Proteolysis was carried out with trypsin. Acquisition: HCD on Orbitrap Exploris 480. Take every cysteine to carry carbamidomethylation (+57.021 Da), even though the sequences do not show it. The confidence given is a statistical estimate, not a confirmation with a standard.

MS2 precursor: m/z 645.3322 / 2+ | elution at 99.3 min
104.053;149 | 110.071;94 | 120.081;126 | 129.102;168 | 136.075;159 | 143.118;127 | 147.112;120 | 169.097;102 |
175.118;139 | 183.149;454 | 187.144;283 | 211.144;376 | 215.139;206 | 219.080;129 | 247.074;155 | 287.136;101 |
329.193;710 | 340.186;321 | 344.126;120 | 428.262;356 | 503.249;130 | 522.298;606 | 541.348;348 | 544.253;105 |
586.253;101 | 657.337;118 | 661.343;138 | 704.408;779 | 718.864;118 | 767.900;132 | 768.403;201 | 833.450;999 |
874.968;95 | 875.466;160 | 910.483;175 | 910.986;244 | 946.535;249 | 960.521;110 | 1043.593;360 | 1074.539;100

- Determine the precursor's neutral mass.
  The expression (m/z − 1.00728) × 2 evaluates to 1288.650 Da.

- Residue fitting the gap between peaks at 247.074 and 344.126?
  Between the peaks lies a gap of 97.052, matching proline (P), for which the residue mass is 97.053.

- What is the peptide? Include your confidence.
  1. MDPLEYLVPGR (0.99)

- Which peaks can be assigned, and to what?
  833.450 y_7+; 704.408 y_6+; 329.193 y_3+; 522.298 y_9++; 183.149 int. PL-CO; 211.144 int. PL; 1043.593 y_9+; 428.262 y_4+; 541.348 y_5+; 340.186 int. PLE; 946.535 y_8+; 136.075 immonium Y; 247.074 b_2+; 104.053 immonium M; 175.118 y_1+; 503.249 int. PLEY; 219.080 a_2+; 344.126 b_3+; 586.253 b_5+

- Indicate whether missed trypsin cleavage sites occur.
  Zero missed sites.

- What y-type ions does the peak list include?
  y1, y3, y4, y5, y6, y7, y8 and y9.

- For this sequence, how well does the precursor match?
  The calculated m/z equals 645.3316; accordingly, the error equals +1.0 ppm.

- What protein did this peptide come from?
  Putative AAA-ATPase (BILFYP9_01537, A0A6N2TIA7, Bacteroides intestinalis), residues 1 to 11; the same sequence is also encoded elsewhere (other genes: 3).